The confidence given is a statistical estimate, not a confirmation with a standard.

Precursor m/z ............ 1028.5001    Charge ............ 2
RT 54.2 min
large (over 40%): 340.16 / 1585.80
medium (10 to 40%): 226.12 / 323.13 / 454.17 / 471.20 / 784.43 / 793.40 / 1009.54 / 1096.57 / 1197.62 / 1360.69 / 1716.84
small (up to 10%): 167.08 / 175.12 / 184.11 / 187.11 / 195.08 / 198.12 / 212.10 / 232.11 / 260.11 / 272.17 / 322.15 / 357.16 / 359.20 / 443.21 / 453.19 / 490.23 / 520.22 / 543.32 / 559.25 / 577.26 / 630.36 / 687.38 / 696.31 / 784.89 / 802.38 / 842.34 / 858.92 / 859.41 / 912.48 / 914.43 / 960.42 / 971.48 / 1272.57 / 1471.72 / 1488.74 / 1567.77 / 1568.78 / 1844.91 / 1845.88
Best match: NPQMPQYTSPQPGSALSPR (prob. 99%)
Elemental formula: C88H138N26O29S; Monoisotopic mass: 2054.9844 Da; Precursor error: +0.6 ppm; Share of listed intensity explained: 97%; Bond coverage: 17 of 18; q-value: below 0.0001; From protein: AT-rich interactive domain-containing protein 1A (Arid1a, A2BH40); Position in protein: 757-775; Species: Mus musculus; Measured neutral mass: 2054.986 Da; Residues the ladder does not order: A15-L16
Explained peaks:
175.12 → y1
184.11 → a2
195.08 → b2-NH3
198.12 → PQ-CO internal
212.10 → b2
226.12 → PQ internal
232.11 → QM-CO internal
260.11 → QM internal
272.17 → y2
322.15 → b3-H2O
323.13 → b3-NH3
340.16 → b3
357.16 → PQM internal
359.20 → y3
443.21 → a4
453.19 → b4-H2O
454.17 → b4-NH3
471.20 → b4
490.23 → PQYT internal
520.22 → MPQY internal
543.32 → y5
577.26 → PQYTS internal
630.36 → y6
687.38 → y7
696.31 → b6
784.43 → y8
784.89 → y15-NH3^2
793.40 → y15^2
842.34 → b7-NH3
858.92 → y16^2
912.48 → y9
914.43 → y17-NH3^2
960.42 → b8
971.48 → y18^2
1009.54 → y10
1096.57 → y11
1197.62 → y12
1272.57 → b11
1360.69 → y13
1471.72 → y14-NH3
1488.74 → y14
1567.77 → y15-H2O
1568.78 → y15-NH3
1585.80 → y15
1716.84 → y16
1844.91 → y17

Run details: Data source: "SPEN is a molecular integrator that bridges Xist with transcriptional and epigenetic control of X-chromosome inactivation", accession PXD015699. Organism(s): Mus musculus. Cleaved with trypsin. Instrument and fragmentation method: Q Exactive HF-X, HCD.